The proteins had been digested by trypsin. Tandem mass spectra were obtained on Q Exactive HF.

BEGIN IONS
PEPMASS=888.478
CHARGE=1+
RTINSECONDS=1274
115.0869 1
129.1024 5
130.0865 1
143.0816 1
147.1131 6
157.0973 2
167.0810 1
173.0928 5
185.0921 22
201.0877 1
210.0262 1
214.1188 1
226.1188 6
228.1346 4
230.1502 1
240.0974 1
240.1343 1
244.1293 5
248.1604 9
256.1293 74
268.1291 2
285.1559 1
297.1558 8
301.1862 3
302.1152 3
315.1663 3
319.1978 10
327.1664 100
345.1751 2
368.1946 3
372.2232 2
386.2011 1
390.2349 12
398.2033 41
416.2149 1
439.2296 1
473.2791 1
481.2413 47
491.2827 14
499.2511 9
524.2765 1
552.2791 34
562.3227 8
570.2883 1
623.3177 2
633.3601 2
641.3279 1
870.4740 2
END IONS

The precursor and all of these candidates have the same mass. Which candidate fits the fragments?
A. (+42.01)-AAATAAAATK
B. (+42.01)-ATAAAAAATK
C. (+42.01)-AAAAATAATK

C = (+42.01)-AAAAATAATK.

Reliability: firm, 99%
Interpreted peaks: y1 (147.11), y2 (248.16), y3 (319.20), y4 (390.23), y5 (491.28), y6 (562.32), y7 (633.36), b2 (185.09), b3 (256.13), b4 (327.17), b5 (398.20), b6 (499.25), b7 (570.29), b8 (641.33), y1-H2O (129.10), y2-H2O (230.15), y3-H2O (301.19), y4-H2O (372.22), b6-H2O (481.24), b7-H2O (552.28), b8-H2O (623.32), a2 (157.10), a3 (228.13), precursor-H2O (870.47), AA-CO internal (115.09), AA internal (143.08), AT internal (173.09), AAA internal (214.12), AAT-H2O internal (226.12), AAT internal (244.13), AAAA internal (285.16), AAAT internal (315.17), TAAT internal (345.18)